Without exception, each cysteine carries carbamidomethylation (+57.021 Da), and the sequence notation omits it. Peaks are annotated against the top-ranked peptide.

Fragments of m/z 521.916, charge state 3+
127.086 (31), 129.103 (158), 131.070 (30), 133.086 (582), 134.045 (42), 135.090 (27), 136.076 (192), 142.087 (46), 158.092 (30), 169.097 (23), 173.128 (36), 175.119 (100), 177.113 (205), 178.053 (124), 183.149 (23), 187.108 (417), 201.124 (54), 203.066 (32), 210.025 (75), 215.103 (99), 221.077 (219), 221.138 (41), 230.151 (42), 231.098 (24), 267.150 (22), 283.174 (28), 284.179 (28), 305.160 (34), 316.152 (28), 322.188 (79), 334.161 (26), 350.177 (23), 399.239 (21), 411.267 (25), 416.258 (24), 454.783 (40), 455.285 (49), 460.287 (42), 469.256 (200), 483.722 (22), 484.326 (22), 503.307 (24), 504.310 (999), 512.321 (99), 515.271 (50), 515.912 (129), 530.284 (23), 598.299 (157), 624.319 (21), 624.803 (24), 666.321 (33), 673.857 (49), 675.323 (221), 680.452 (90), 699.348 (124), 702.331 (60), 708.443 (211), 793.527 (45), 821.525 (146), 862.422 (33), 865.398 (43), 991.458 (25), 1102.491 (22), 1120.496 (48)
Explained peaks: 175.12 y1; 322.19 y2; 469.26 y3; 598.30 y4; 699.35 y5; 350.18 y5^2; 991.46 y7; 1120.50 y8; 624.80 y9^2; 675.32 y10^2; 215.10 b2; 316.15 b3; 702.33 b6; 865.40 b7; 483.72 b8^2; 158.09 y1-17; 305.16 y2-17; 1102.49 y8-18; 666.32 y10-18^2; 187.11 a2; 515.91 precursor-18^3; 136.08 immonium Y
Interpretation: DVTKEEYTEFFR
Confidence in the match: very high, 99%
Mods: none
Monoisotopic mass: 1562.7253 Da
Intensity explained: 35%
Precursor neutral mass: 1562.726 Da
Order not fixed by the main ion series: D1-V2

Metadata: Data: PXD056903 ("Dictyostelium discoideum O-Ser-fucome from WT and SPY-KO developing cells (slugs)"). The material is from Dictyostelium discoideum. The sample: strain: AX3; genotype: wild type; treatment: immunoprecipitation with anti-O-Ser-fucose antibody; extract: anti-FOS immunoprecipitate. Proteins were subjected to digestion with trypsin. The spectra come from Q Exactive Plus, and fragmentation was by HCD.